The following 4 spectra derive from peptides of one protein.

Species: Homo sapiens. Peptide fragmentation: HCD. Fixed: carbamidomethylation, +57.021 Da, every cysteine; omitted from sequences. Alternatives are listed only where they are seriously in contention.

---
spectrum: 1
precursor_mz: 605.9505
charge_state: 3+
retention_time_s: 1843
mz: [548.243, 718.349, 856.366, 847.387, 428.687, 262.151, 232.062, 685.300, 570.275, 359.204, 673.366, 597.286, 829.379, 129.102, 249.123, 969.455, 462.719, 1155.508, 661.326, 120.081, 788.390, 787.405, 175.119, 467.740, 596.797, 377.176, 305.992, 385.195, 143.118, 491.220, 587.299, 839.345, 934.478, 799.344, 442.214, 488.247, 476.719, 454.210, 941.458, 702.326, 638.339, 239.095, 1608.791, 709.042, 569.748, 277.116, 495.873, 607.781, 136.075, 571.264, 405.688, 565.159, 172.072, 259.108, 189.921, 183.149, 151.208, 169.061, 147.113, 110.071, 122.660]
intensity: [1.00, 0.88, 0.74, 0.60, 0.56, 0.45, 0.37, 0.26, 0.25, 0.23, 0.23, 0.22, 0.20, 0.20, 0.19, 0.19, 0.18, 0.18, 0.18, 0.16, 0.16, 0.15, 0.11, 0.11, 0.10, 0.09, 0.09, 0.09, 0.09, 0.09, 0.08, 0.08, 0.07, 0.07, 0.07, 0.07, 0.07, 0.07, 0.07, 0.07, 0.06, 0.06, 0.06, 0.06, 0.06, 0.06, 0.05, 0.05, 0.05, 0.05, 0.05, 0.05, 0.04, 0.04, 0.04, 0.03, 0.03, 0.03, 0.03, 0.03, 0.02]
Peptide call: RGGGGGQDNGLEGLGNDSR, probability 99%
Annotated peaks: y1 175.119; y2 262.151; y3 377.176; y4 491.220; y5 548.243; y6 661.326; y7 718.349; y8 847.387; b5 385.195; b6 442.214; b7 570.275; b8 685.300; b9 799.344; b10 856.366; b10^2+ 428.687; b11 969.455; b13 1155.508; y8-H2O 829.379; b10-NH3 839.345; b11-NH3^2+ 476.719; b13-NH3^2+ 569.748; a11 941.458; NG internal 172.072

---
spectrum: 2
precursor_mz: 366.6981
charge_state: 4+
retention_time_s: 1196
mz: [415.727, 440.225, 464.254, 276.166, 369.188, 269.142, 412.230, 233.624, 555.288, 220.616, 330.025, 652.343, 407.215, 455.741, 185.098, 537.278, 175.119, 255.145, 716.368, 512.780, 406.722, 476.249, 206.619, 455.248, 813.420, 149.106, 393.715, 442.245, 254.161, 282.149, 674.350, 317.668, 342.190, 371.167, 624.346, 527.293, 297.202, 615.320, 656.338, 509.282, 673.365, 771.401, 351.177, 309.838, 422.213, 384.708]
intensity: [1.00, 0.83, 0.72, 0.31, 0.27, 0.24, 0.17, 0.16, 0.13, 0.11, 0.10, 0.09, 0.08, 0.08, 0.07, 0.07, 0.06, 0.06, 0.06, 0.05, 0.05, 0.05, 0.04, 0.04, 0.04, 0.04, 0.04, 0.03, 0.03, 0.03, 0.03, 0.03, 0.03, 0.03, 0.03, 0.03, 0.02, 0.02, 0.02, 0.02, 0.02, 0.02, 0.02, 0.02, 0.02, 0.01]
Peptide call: PRDAPPPTRAETR, probability 99%
Annotated peaks: y1 175.119; y2 276.166; y4 476.249; y7^2+ 415.727; y8^2+ 464.254; y8^3+ 309.838; y9^2+ 512.780; y9^3+ 342.190; b2 254.161; b3 369.188; b3^2+ 185.098; b4 440.225; b4^2+ 220.616; b5 537.278; b5^2+ 269.142; b6^2+ 317.668; y5-NH3 615.320; y6-NH3 716.368; y7-NH3 813.420; y7-H2O^2+ 406.722; y7-NH3^2+ 407.215; y8-H2O^2+ 455.248; y8-NH3^2+ 455.741; b3-H2O 351.177; b4-H2O 422.213; a4 412.230; a5 509.282; PTRAE internal 555.288; PPTRAE internal 652.343; PTRAET internal 656.338

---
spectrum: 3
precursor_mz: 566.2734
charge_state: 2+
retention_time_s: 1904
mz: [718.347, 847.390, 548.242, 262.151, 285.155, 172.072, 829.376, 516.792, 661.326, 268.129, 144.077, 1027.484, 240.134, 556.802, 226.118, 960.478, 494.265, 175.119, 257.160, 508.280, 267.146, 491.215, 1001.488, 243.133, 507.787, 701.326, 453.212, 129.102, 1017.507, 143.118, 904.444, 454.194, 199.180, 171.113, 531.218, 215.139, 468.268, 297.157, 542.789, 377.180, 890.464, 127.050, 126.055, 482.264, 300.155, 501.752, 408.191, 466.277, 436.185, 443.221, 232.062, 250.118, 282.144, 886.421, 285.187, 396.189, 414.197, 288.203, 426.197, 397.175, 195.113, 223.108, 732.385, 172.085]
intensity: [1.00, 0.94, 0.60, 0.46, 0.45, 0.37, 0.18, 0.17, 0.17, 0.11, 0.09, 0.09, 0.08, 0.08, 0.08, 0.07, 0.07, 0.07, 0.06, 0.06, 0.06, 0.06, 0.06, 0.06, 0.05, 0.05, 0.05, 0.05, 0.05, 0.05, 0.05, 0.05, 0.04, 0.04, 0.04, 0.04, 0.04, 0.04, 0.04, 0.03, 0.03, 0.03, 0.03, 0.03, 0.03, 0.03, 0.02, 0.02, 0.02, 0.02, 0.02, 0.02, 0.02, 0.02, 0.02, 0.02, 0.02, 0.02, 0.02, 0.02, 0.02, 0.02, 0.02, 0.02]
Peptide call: NGLEGLGNDSR, probability 99%
Annotated peaks: y1 175.119; y2 262.151; y3 377.180; y4 491.215; y5 548.242; y6 661.326; y7 718.347; y8 847.390; y9 960.478; b2 172.072; b3 285.155; b4 414.197; y5-NH3 531.218; y7-NH3 701.326; y8-H2O 829.376; b3-H2O 267.146; b3-NH3 268.129; b4-H2O 396.189; b4-NH3 397.175; b5-H2O 453.212; b5-NH3 454.194; a2 144.077; a3 257.160; GL-CO internal 143.118; GL internal 171.113; LE-CO internal 215.139; LE internal 243.133; GLE-H2O internal 282.144; GLE internal 300.155

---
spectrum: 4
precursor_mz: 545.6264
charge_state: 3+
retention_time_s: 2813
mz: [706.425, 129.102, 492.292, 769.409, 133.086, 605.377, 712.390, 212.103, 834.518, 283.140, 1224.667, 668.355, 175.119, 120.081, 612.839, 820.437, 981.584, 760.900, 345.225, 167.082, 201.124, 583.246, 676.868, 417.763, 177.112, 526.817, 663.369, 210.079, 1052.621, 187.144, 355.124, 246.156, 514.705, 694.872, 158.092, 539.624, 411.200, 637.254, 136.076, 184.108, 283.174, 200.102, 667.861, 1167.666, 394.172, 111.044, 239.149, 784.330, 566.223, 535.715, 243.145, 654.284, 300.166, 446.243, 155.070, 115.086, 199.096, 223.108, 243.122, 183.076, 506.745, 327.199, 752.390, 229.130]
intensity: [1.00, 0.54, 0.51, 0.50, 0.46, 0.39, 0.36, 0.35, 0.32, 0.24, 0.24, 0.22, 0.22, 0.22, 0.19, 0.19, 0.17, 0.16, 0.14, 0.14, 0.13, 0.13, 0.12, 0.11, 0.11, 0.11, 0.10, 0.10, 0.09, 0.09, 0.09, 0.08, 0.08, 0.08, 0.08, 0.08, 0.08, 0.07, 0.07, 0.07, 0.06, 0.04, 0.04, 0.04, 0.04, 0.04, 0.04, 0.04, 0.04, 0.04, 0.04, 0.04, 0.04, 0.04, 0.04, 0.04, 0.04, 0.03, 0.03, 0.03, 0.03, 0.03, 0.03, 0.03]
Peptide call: PNAQGDAFKTLFVAR, probability 99%
Annotated peaks: y1 175.119; y2 246.156; y3 345.225; y4 492.292; y5 605.377; y6 706.425; y7 834.518; y7^2+ 417.763; y8 981.584; y9 1052.621; y9^2+ 526.817; y11 1224.667; y11^2+ 612.839; y12^2+ 676.868; y13^2+ 712.390; y14^2+ 769.409; b2 212.103; b3 283.140; b4 411.200; b6 583.246; b7 654.284; y1-NH3 158.092; y2-NH3 229.130; y12-H2O^2+ 667.861; y12-NH3^2+ 668.355; y14-NH3^2+ 760.900; b4-NH3 394.172; b6-NH3 566.223; b7-NH3 637.254; b8-NH3 784.330; b10-H2O^2+ 506.745; a2 184.108; p-H2O^3+ 539.624; AQ internal 200.102; Imm-F 120.081

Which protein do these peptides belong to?
U1 small nuclear ribonucleoprotein 70 kDa (SNRNP70, P08621).

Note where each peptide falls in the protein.
PRDAPPPTRAETR (51-63), PNAQGDAFKTLFVAR (95-109), RGGGGGQDNGLEGLGNDSR (393-411), NGLEGLGNDSR (401-411).

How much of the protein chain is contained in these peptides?
Together they cover 47 out of 437 residues (11%).